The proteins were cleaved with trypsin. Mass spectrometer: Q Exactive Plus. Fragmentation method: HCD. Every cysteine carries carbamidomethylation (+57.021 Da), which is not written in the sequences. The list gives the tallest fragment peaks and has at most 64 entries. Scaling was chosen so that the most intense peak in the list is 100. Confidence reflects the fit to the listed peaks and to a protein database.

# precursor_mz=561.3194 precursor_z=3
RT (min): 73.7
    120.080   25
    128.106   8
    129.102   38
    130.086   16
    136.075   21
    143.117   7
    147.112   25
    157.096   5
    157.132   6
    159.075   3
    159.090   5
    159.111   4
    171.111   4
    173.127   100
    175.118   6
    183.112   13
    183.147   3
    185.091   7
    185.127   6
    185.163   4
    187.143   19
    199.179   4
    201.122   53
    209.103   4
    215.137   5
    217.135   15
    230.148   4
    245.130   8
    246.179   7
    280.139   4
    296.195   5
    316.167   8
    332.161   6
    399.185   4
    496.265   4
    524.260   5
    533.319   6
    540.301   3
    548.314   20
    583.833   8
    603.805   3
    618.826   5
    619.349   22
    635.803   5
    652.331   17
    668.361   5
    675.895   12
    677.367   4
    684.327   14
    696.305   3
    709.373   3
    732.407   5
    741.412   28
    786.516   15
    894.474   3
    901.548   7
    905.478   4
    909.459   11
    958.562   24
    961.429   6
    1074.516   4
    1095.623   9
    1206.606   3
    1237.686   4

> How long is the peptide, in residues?
Length: 16 residues.

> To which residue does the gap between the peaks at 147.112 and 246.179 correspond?
Taking the difference yields 99.067, in agreement with valine (V), residue mass 99.068.

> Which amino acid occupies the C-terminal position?
K, lysine.

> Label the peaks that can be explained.
ion	m/z
y1	147.112
y2	246.179
y7	786.516
y8	901.548
y9	958.562
y10	1095.623
y10++	548.314
y11++	583.833
y12	1237.686
y12++	619.349
y13++	675.895
y14++	741.412
b2	201.122
b3	332.161
y1-H2O	129.102
y1-NH3	130.086
y14-H2O++	732.407
b2-H2O	183.112
a2	173.127
int(IA-CO)	157.132
int(IA)	185.127
int(AH)	209.103
int(MI-CO)	217.135
int(MI)	245.130
int(AAH)	280.139
int(MIA)	316.167

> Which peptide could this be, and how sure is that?
TVMIAAHGN[+0.9840]SLRAIVK
Match probability: 0.99

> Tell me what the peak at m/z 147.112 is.
The peak at m/z 147.112 is assigned to y1, which represents the last residue (K), charge 1+.

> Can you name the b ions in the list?
b2 and b3.

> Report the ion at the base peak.
mz=173.127; ion=a2; description=the first 2 residues (TV), charge 1+, minus CO

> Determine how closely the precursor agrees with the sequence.
Error +1.1 ppm vs. calculated m/z 561.3188.